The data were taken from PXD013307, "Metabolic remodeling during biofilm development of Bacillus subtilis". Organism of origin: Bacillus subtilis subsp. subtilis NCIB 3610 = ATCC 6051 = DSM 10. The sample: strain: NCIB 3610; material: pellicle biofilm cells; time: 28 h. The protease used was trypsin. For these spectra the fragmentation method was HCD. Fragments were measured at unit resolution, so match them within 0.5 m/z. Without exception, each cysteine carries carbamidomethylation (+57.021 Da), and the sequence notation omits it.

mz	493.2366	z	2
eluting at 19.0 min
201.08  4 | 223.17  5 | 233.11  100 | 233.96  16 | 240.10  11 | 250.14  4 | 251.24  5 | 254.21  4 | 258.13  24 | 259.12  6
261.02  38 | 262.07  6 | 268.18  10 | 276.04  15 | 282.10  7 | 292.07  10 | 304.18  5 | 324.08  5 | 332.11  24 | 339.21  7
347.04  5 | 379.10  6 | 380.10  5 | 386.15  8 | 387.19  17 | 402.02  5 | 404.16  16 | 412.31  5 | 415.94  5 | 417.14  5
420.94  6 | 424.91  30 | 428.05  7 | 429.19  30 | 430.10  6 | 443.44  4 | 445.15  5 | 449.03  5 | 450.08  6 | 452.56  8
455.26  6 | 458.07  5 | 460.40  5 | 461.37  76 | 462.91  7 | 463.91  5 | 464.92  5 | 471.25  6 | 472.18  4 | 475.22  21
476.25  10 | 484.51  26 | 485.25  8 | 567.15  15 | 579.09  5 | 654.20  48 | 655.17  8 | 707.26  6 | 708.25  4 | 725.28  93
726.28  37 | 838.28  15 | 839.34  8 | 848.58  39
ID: M[Oxidation]LASYQEK
Probability correct: 0.99
Next best: none
PTMs: oxidation on M1
Monoisotopic mass: 984.4586 Da
Share of listed intensity explained: 49%
From protein: Chaperone protein HtpG (htpG, P46208)
Location: 474-481
Observed mass: 984.459 Da
Order not fixed by the main ion series: E7-K8
Fragment annotation: 233.11 a2, 258.13 y2-18, 261.02 b2, 276.04 y2, 332.11 b3, 386.15 y3-18, 387.19 y3-17, 404.16 y3, 567.15 y4, 654.20 y5, 655.17 y5+i, 707.26 y6-18, 725.28 y6, 726.28 y6+i, 838.28 y7